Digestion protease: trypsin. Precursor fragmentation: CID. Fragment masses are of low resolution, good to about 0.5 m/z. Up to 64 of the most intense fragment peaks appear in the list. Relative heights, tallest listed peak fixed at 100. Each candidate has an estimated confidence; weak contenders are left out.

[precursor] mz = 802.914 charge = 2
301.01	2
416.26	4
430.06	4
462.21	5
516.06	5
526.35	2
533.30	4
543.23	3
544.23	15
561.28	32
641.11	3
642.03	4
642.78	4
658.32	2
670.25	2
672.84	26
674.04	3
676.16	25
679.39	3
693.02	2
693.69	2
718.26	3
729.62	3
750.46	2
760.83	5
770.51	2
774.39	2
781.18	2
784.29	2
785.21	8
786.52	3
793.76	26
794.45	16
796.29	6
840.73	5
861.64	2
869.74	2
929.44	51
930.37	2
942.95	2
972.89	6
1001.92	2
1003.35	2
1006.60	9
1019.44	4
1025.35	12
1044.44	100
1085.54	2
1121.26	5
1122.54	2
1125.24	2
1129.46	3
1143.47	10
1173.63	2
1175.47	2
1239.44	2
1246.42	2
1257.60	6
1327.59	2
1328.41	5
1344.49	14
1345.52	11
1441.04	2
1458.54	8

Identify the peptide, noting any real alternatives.
FISNVDPDDATAVLK (confidence 0.99)

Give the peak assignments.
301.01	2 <unknown>
416.26	4 <unknown>
430.06	4 <y4>
462.21	5 <b4>
516.06	5 <unknown>
526.35	2 <unknown>
533.30	4 <a5>
543.23	3 <b5-H2O>
544.23	15 <b5-NH3>
561.28	32 <b5>
641.11	3 <unknown>
642.03	4 <unknown>
642.78	4 <unknown>
658.32	2 <b6-H2O>
670.25	2 <unknown>
672.84	26 <y13²⁺>
674.04	3 <unknown>
676.16	25 <b6>
679.39	3 <unknown>
693.02	2 <unknown>
693.69	2 <unknown>
718.26	3 <unknown>
729.62	3 <unknown>
750.46	2 <unknown>
760.83	5 <unknown>
770.51	2 <unknown>
774.39	2 <unknown>
781.18	2 <unknown>
784.29	2 <unknown>
785.21	8 <unknown>
786.52	3 <unknown>
793.76	26 <p-H2O²⁺>
794.45	16 <unknown>
796.29	6 <unknown>
840.73	5 <unknown>
861.64	2 <unknown>
869.74	2 <unknown>
929.44	51 <y9>
930.37	2 <y9 isotope>
942.95	2 <unknown>
972.89	6 <unknown>
1001.92	2 <unknown>
1003.35	2 <b9>
1006.60	9 <unknown>
1019.44	4 <unknown>
1025.35	12 <unknown>
1044.44	100 <y10>
1085.54	2 <unknown>
1121.26	5 <unknown>
1122.54	2 <unknown>
1125.24	2 <unknown>
1129.46	3 <unknown>
1143.47	10 <y11>
1173.63	2 <unknown>
1175.47	2 <b11>
1239.44	2 <unknown>
1246.42	2 <b12>
1257.60	6 <y12>
1327.59	2 <unknown>
1328.41	5 <b13-NH3>
1344.49	14 <y13>
1345.52	11 <unknown>
1441.04	2 <unknown>
1458.54	8 <b14>

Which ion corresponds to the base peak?
The peak at m/z 1044.44 is assigned to y10, which represents the last 10 residues (DPDDATAVLK), charge 1+.

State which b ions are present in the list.
b4, b5, b6, b9, b11, b12 and b14.

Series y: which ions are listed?
y4, y9, y10, y11, y12 and y13.